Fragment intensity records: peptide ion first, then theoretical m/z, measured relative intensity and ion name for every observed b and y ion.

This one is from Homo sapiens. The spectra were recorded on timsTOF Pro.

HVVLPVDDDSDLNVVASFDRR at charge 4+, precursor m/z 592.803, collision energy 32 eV
237.1346	587 b2;
336.2030	797 b3;
449.2871	713 b4;
532.2858	999 y9++;
546.3398	419 b5;
588.8278	475 y10++;
689.8573	713 y12++;
747.3708	705 y13++;
751.3846	349 y6;
804.8843	573 y14++;
862.3977	580 y15++;
875.4622	524 b8

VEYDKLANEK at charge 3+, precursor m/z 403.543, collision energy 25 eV
409.2243	584 y7++;
461.2354	446 y4;
490.7560	999 y8++;
507.2086	845 b4;
555.2773	507 y9++;
574.3195	338 y5;
702.4145	384 y6;
817.4414	607 y7;
819.4247	400 b7

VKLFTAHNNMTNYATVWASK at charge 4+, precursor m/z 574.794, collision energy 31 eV
246.1343	853 y4++;
305.1819	999 y3;
341.2547	323 b3;
488.3231	67 b4;
491.2613	883 y4;
513.2800	432 b9++;
570.7878	512 y10++;
578.8002	573 b10++;
590.3297	603 y5;
629.3240	554 b11++;
660.4079	360 b6;
686.3455	566 b12++;
691.3774	695 y6;
762.4145	402 y7;
767.8772	432 b13++;
797.4669	384 b7;
925.4778	439 y8

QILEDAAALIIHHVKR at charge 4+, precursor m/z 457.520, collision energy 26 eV
355.2340	339 b3;
395.2458	572 y6++;
402.2823	316 y3;
451.7878	616 y7++;
508.3298	549 y8++;
539.3412	183 y4;
543.8484	999 y9++;
579.3669	444 y10++;
599.3035	328 b5;
614.8855	527 y11++;
670.3406	483 b6;
672.3989	655 y12++;
676.4001	333 y5;
741.3777	339 b7;
789.4842	316 y6;
902.5683	394 y7;
1015.6523	211 y8;
1086.6895	305 y9;
1343.7906	50 y12

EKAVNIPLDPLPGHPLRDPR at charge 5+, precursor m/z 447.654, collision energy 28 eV
272.1717	999 y2;
329.1819	257 b3;
522.7885	432 y9++;
542.2933	189 b5;
543.2997	209 y4;
655.3774	452 b6;
656.3839	152 y5;
753.4366	223 y6

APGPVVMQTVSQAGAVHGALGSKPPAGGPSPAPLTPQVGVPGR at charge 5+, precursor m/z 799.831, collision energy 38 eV
329.1932	263 y3;
405.2350	384 y8++;
422.2398	279 b5;
428.2616	473 y4;
455.7589	615 y9++;
485.2831	773 y5;
521.3082	368 b6;
560.8273	310 y11++;
584.3515	757 y6;
652.3487	520 b7;
688.3882	226 y14++;
712.4100	520 y7;
780.4073	452 b8;
809.4628	999 y8;
815.9221	152 b17++;
879.9514	541 b19++;
881.4550	210 b9;
910.5105	237 y9;
1120.6473	326 y11;
1121.0941	363 b24++;
1394.7097	436 b15;
1543.3162	331 b34++

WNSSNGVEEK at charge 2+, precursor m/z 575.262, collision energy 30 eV
276.1554	810 y2;
301.1295	263 b2;
388.1615	169 b3;
405.1980	273 y3;
504.2664	428 y4;
561.2878	428 y5;
675.3308	537 y6;
745.3264	462 b7;
762.3628	999 y7;
849.3948	989 y8;
874.3690	214 b8;
963.4378	328 y9

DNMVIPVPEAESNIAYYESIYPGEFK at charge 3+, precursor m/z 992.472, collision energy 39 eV
230.0771	354 b2;
294.1812	359 y2;
361.1176	813 b3;
423.2238	335 y3;
460.1860	841 b4;
535.2637	225 y9++;
573.2701	832 b5;
577.2980	999 y5;
670.3229	182 b6;
698.3270	205 y11++;
740.3614	368 y6;
769.3913	110 b7;
853.4454	96 y7;
940.4775	354 y8;
1066.5238	172 b10;
1069.5200	416 y9;
1104.0126	469 y19++;
1202.0732	406 y21++;
1232.5834	201 y10;
1258.6152	296 y22++;
1373.6697	43 y24++;
1395.6467	62 y11

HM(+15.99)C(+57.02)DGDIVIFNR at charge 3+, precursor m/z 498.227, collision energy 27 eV
285.1016	236 b2;
289.1619	181 y2;
436.2303	560 y3;
549.3143	999 y4;
560.1592	101 b4;
617.1807	215 b5;
648.3828	595 y5;
732.2076	834 b6;
761.4669	231 y6;
845.2916	446 b7;
876.4938	157 y7;
944.3600	159 b8

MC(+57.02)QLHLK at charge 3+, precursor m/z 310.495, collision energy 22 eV
260.1969	791 y2;
397.2558	851 y3;
420.1370	247 b3;
510.3398	831 y4;
638.3984	999 y5